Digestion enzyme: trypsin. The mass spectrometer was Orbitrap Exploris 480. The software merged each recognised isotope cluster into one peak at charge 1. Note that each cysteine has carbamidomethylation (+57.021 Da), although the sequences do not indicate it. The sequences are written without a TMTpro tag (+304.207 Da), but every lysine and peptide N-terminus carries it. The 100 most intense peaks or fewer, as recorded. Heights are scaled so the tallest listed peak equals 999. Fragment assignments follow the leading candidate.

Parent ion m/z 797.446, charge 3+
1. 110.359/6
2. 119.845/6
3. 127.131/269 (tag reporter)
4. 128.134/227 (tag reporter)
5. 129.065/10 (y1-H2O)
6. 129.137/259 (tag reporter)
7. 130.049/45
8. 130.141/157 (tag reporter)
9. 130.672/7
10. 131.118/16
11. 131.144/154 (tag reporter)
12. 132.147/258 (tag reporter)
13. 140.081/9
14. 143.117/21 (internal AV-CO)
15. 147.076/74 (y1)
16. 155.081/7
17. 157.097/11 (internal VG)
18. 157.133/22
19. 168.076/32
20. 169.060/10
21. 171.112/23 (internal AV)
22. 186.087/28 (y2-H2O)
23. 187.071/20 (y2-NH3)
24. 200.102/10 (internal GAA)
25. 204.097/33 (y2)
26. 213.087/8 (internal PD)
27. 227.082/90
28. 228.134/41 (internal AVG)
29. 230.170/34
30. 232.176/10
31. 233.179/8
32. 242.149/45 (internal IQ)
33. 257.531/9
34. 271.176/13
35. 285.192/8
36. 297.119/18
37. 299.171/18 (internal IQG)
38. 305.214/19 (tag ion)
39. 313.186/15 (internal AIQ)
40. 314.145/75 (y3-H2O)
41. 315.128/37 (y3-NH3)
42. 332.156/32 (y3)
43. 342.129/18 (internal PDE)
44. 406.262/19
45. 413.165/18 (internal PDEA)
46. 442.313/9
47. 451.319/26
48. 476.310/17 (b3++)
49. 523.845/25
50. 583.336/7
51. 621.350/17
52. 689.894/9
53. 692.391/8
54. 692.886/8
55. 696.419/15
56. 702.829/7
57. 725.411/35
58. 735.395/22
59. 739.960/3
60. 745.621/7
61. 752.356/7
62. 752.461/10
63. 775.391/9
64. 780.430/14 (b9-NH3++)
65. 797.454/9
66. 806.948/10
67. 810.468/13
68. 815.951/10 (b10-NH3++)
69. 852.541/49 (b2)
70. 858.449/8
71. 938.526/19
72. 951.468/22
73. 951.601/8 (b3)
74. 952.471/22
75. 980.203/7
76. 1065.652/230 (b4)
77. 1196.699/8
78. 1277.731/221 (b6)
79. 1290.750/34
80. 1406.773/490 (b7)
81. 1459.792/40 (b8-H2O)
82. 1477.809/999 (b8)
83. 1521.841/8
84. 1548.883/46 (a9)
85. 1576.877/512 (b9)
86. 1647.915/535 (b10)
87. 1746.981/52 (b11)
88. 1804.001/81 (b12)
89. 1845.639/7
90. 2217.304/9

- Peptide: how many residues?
  The peptide has 18 residues.

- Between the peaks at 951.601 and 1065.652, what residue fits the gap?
  Gap: 114.051 | Match: asparagine (N) | Residue mass: 114.043

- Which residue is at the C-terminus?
  Q, that is, glutamine.

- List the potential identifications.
  KDVNPDEAVAVGAAIQGQ
Match probability: 0.99

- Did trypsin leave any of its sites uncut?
  1, namely after K1.

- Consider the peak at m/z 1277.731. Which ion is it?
  The ion observed at m/z 1277.731 is b6. It represents the first 6 residues (KDVNPD), charge 1+.